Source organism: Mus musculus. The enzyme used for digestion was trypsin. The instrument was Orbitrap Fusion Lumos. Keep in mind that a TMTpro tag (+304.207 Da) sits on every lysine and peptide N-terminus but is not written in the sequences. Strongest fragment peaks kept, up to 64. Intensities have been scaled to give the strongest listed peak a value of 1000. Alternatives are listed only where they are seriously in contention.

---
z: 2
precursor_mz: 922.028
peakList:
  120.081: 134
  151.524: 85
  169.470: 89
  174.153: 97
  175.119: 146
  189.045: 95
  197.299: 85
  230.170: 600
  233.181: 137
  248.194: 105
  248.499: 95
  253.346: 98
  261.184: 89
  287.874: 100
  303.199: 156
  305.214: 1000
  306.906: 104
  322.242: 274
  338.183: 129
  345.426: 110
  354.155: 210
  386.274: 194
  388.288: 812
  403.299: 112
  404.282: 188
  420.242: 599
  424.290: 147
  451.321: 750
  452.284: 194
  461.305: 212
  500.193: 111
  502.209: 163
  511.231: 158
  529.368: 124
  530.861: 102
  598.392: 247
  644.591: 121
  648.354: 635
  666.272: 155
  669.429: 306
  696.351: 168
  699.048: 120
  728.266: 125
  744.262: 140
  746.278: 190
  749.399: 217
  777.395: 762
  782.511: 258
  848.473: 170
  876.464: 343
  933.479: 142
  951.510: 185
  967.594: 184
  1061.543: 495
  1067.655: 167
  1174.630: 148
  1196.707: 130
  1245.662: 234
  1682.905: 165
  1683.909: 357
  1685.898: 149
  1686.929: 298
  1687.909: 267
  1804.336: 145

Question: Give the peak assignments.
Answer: 451.32 = y1; 598.39 = y2; 669.43 = y3; 782.51 = y4; 967.59 = y6; 420.24 = b1; 648.35 = b3; 777.40 = b4; 876.46 = b5; 933.48 = b6; 1061.54 = b7; 1174.63 = b8; 1245.66 = b9; 749.40 = a4; 848.47 = a5; 120.08 = imm F; 305.21 = tag ion

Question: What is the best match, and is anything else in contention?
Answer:
- DLDEVGQLAFK, probability 99%

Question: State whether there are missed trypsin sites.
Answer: There are none.